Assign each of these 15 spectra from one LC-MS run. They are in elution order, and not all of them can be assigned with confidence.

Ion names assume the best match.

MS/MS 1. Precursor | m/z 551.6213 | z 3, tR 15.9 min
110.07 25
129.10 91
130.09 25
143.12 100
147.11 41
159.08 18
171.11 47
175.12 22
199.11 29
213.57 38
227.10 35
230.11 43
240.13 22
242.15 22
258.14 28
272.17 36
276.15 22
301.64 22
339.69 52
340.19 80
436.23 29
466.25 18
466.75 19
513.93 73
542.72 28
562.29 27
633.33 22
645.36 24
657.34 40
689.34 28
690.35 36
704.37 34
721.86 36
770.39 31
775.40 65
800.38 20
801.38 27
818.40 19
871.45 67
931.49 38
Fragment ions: 129.10 y1-H2O, 130.09 y1-NH3, 147.11 y1, 242.15 int(AAV), 258.14 y2-H2O, 276.15 y2, 340.19 b3, 436.23 y8++, 513.93 y14+++, 645.36 y6, 657.34 y12++, 721.86 y13++, 770.39 y14++, 871.45 y8
Suggested sequence: IPEGQEKPEAAVQEK
Conf.: 99%
Mass error: +0.2 ppm; Backbone bonds with an ion: 7 of 14

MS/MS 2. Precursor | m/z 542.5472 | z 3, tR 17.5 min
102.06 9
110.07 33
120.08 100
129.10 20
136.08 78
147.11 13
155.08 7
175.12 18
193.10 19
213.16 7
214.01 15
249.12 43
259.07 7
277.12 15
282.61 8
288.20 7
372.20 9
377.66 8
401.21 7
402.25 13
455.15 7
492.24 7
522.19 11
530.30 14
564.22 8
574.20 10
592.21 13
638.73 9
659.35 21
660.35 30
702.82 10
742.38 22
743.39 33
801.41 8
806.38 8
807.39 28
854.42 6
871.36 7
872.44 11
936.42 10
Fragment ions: 110.07 immonium H, 136.08 immonium Y, 455.15 b4, 522.19 int(PDDHG), 564.22 a5, 574.20 b5-H2O, 592.21 b5, 638.73 b11++, 871.36 y8
Suggested sequence: DDHSHYPDDHGPYA
Conf.: 85%
Mass error: +1.2 ppm; Backbone bonds with an ion: 4 of 13

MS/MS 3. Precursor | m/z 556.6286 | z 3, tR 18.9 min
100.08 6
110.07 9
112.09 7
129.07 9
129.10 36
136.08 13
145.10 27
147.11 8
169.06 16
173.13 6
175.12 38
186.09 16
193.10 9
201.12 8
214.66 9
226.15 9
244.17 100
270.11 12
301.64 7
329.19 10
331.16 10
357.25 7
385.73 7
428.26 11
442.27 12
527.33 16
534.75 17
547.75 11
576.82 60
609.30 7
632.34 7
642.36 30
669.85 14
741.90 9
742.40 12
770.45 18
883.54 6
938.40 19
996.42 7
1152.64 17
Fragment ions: none made
Suggested sequence: no peptide assigned

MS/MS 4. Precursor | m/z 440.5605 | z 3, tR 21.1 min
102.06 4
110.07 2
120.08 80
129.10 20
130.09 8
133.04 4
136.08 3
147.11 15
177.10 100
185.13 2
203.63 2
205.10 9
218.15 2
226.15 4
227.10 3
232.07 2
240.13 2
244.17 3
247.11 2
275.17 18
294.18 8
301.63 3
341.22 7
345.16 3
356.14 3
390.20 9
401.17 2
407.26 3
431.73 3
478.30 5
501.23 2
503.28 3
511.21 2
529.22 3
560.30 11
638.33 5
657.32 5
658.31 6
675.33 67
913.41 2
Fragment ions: 102.06 immonium E, 120.08 immonium F, 129.10 y1-H2O, 130.09 y1-NH3, 133.04 immonium C(cam), 147.11 y1, 226.15 b2, 294.18 y2, 345.16 int(C[Carbamidomethyl]AL), 356.14 int(PEE), 407.26 y3, 478.30 y4, 638.33 y5, 913.41 b8
Suggested sequence: PKPEETC[Carbamidomethyl]ALFK
Conf.: 98%
Mass error: +0.4 ppm; Backbone bonds with an ion: 6 of 10

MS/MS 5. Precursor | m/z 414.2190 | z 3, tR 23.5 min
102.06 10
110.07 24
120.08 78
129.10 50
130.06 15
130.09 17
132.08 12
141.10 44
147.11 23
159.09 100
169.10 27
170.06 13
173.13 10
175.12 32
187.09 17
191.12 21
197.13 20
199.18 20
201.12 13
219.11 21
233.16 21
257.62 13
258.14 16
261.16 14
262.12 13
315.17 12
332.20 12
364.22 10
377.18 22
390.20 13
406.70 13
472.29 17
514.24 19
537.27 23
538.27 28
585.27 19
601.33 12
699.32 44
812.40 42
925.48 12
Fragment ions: 110.07 immonium H, 120.08 immonium F, 141.10 a2, 169.10 b2, 175.12 y1, 191.12 int(AF-CO), 219.11 int(AF), 233.16 int(FL-CO), 257.62 y4++, 261.16 int(FL), 332.20 int(AFL), 377.18 y3, 406.70 y7++, 514.24 y4, 585.27 y5, 699.32 y6, 812.40 y7, 925.48 y8
Suggested sequence: PAFLLNAHSDR
Conf.: 99%
Mass error: -0.7 ppm; Backbone bonds with an ion: 8 of 10

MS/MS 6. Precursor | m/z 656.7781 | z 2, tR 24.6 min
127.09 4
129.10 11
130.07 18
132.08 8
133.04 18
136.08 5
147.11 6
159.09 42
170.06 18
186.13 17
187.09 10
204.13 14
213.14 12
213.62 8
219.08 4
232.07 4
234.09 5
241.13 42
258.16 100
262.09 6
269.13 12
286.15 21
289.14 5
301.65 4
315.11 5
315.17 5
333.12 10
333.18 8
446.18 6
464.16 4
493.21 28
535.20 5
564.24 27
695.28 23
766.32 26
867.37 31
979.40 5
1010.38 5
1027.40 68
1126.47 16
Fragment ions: 129.10 y1-H2O, 133.04 immonium C(cam), 147.11 y1, 159.09 immonium W, 204.13 y2, 232.07 int(AC[Carbamidomethyl]), 234.09 int(C[Carbamidomethyl]T-CO), 258.16 a2, 262.09 int(C[Carbamidomethyl]T), 286.15 b2, 315.11 int(C[Carbamidomethyl]TA-H2O), 315.17 y3-H2O, 333.12 int(C[Carbamidomethyl]TA), 333.18 y3, 446.18 b3, 464.16 int(C[Carbamidomethyl]TAM), 493.21 y4, 564.24 y5, 695.28 y6, 766.32 y7, 867.37 y8, 1010.38 y9-NH3, 1027.40 y9, 1126.47 y10
Suggested sequence: WVC[Carbamidomethyl]TAMAC[Carbamidomethyl]EGK
Conf.: 99%
Mass error: +0.5 ppm; Backbone bonds with an ion: 10 of 10

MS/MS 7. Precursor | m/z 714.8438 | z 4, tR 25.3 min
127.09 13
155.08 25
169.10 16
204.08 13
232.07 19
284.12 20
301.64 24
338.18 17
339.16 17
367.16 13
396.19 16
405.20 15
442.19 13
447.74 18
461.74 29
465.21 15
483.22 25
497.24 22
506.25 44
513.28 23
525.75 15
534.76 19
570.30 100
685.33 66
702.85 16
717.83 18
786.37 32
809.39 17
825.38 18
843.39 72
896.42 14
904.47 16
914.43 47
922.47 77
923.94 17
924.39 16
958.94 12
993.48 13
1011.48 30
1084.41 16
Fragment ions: none made
Suggested sequence: no confident match

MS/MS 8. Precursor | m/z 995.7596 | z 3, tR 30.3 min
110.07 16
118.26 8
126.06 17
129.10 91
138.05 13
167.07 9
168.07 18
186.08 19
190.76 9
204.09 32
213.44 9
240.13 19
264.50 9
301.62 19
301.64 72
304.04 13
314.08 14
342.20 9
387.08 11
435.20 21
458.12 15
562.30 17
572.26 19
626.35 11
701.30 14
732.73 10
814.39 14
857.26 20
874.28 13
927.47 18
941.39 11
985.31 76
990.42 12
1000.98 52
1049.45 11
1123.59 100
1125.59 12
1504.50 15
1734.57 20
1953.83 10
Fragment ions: 110.07 immonium H, 129.10 y1-H2O, 304.04 b2, 387.08 b3-H2O, 435.20 y3, 458.12 b4-H2O, 562.30 y9++, 572.26 y4, 626.35 y10++, 701.30 y5, 814.39 y6, 857.26 b7, 927.47 y7, 985.31 b8, 1000.98 y16++, 1123.59 y9, 1504.50 b12, 1734.57 b14
Suggested sequence: C[Pyro-carbamidomethyl]C[Carbamidomethyl]TADEHQPC[Carbamidomethyl]FDTEKPVLIEHC[Carbamidomethyl]QK
Conf.: 40%

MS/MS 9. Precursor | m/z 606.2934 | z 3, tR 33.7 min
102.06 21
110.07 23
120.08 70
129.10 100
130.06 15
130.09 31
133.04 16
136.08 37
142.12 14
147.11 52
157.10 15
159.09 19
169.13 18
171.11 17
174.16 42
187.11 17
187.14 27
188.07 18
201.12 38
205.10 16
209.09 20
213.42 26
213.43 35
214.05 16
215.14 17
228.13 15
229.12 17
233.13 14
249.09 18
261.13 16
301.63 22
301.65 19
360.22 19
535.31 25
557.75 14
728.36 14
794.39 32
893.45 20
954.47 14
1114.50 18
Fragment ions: 110.07 immonium H, 129.10 y1-H2O, 130.09 y1-NH3, 133.04 immonium C(cam), 147.11 y1, 187.14 a2, 215.14 b2, 360.22 y3, 557.75 y9++, 728.36 y12++, 954.47 y8, 1114.50 y9
Suggested sequence: LTM[Oxidation]LDLC[Carbamidomethyl]N[Deamidated]NHIDNVK
Conf.: 40%
Not ruled out: LTM[Oxidation]LDLC[Carbamidomethyl]NN[Deamidated]HIDNVK (confidence 25%)

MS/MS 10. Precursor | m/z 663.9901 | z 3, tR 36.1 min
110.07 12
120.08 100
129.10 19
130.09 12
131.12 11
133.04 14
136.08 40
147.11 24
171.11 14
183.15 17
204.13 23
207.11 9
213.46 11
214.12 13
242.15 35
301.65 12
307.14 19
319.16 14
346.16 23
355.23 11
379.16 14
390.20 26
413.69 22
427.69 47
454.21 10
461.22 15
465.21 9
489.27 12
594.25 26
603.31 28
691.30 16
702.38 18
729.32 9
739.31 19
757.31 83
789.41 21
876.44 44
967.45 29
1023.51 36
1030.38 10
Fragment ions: 110.07 immonium H, 120.08 immonium F, 129.10 y1-H2O, 130.09 y1-NH3, 136.08 immonium Y, 147.11 y1, 171.11 a2, 204.13 y2, 214.12 int(VN), 319.16 y3, 379.16 b6++, 390.20 y4, 427.69 b7++, 465.21 b4, 489.27 y5, 594.25 b5, 603.31 y6, 702.38 y7, 729.32 a6, 739.31 b6-H2O, 757.31 b6, 789.41 y8, 876.44 y9, 967.45 b8, 1023.51 y10
Suggested sequence: PTHEEYPIFSSVNVADGK
Conf.: 99%
Mass error: +0.3 ppm; Backbone bonds with an ion: 14 of 17

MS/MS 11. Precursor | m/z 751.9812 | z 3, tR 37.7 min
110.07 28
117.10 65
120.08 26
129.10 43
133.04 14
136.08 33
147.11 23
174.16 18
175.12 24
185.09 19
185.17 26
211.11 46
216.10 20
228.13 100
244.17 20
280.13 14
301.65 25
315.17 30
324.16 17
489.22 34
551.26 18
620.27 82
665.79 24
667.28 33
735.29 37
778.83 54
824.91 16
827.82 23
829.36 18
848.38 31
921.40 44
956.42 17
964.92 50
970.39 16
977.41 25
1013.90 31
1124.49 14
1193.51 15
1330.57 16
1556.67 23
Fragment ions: 110.07 immonium H, 120.08 immonium F, 133.04 immonium C(cam), 175.12 y1, 185.09 int(SP), 211.11 b2-NH3, 216.10 int(QS), 228.13 b2, 315.17 b3, 489.22 y4, 620.27 y5, 665.79 y11-H3PO4++, 735.29 y6, 778.83 y13-H3PO4++, 827.82 y13++, 829.36 y14-H3PO4++, 848.38 y7, 921.40 y16-H3PO4++, 964.92 y17-H3PO4++, 970.39 y16++, 977.41 y8, 1013.90 y17++, 1124.49 y9, 1193.51 y10-H3PO4, 1330.57 y11-H3PO4, 1556.67 y13-H3PO4
Suggested sequence: VQSPSTPEHS[Phospho]FEIDMGPC[Carbamidomethyl]R
Conf.: 99%
Mass error: -0.6 ppm; Backbone bonds with an ion: 10 of 18

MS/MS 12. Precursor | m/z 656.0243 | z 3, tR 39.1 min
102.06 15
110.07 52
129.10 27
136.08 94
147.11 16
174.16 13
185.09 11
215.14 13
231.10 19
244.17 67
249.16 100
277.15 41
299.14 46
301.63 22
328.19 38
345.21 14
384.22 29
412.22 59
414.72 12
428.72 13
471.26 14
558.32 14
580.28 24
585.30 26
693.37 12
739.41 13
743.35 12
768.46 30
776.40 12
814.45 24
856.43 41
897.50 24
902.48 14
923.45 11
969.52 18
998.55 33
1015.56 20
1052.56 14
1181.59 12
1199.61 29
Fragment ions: 110.07 immonium H, 129.10 y1-H2O, 136.08 immonium Y, 147.11 y1, 345.21 y3, 739.41 b7, 814.45 y7, 902.48 b8, 1015.56 b9
Suggested sequence: RPVALSN[Deamidated]YIHPVC[Carbamidomethyl]LPTK
Conf.: 75%

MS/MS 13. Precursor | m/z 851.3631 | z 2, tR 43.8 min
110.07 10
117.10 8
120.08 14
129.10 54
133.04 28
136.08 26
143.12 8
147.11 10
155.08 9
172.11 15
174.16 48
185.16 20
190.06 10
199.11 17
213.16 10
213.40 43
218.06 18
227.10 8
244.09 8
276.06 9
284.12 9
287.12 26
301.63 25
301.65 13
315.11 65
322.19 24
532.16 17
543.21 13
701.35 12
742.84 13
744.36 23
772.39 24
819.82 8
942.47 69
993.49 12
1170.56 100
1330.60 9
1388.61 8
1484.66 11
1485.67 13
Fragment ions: 120.08 immonium F, 133.04 immonium C(cam), 155.08 int(PG), 190.06 a2, 199.11 int(PT), 218.06 b2, 287.12 a3, 315.11 b3, 322.19 y2, 532.16 b5, 543.21 int(PGC[Carbamidomethyl]PM), 742.84 y13++, 744.36 y6, 942.47 y8, 1170.56 y10, 1330.60 y11, 1484.66 y13, 1485.67 y13 isotope
Suggested sequence: GC[Carbamidomethyl]PGC[Carbamidomethyl]PMPTPLD[Dehydrated]DFR
Conf.: 45%
Not ruled out: GC[Carbamidomethyl]PGC[Carbamidomethyl]PMPTPLDD[Dehydrated]FR (confidence 45%)

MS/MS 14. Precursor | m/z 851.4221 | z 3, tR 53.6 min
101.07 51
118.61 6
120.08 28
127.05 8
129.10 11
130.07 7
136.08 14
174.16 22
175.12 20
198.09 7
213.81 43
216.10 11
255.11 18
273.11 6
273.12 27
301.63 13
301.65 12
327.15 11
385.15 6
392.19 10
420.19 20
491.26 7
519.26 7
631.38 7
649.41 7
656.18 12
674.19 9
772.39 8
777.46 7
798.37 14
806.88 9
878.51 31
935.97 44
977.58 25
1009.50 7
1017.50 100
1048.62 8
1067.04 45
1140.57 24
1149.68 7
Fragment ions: 101.07 immonium Q, 120.08 immonium F, 127.05 b2-H2O, 136.08 immonium Y, 175.12 y1, 198.09 int(SQ-H2O), 216.10 int(SQ), 255.11 b3-H2O, 273.12 b3, 392.19 a4, 420.19 b4, 491.26 a5, 519.26 b5, 649.41 y5, 777.46 y6, 878.51 y7, 935.97 y17++, 977.58 y8, 1017.50 y18++, 1048.62 y9, 1067.04 y19++, 1140.57 y20++, 1149.68 y10
Suggested sequence: GSQFVYGDTQSPNTAVTQLTFLR with a sodium ion in place of a proton (+21.982 Da) (unlocalised)
Conf.: 90%

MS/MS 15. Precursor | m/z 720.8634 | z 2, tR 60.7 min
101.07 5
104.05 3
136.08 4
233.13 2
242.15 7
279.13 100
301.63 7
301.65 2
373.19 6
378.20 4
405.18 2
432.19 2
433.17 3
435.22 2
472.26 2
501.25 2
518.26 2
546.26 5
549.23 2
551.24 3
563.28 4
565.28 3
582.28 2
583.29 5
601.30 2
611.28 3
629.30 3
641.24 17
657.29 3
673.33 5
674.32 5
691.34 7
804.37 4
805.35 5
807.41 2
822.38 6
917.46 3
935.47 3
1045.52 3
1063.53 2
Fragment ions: 101.07 a1, 104.05 immonium M, 136.08 immonium Y, 242.15 int(LQ), 279.13 y2, 373.19 int(LQM), 378.20 y3, 432.19 b4-H2O, 433.17 b4-NH3, 435.22 int(ASYL), 472.26 int(MLQV), 501.25 int(QMLQ), 546.26 b5-NH3, 563.28 b5, 673.33 b6-H2O, 674.32 b6-NH3, 691.34 b6, 804.37 b7-H2O, 805.35 b7-NH3, 822.38 b7, 917.46 b8-H2O, 935.47 b8, 1045.52 b9-H2O, 1063.53 b9
Suggested sequence: QASYLQMLQVPY
Conf.: 99%
Mass error: +0.2 ppm; Backbone bonds with an ion: 6 of 11

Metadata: This one is from Xenopus laevis. The study characterises the protein composition of calvaria (frontoparietal) bone from metamorphic Xenopus laevis tadpoles, to compare variation between sister proteins produced by gene duplication. Bone matrix proteins were extracted sequentially with guanidine (E1) and then EDTA (E2) and analysed by shotgun proteomics. Enzyme: trypsin. Spectra from Q Exactive HF-X, fragmentation method HCD.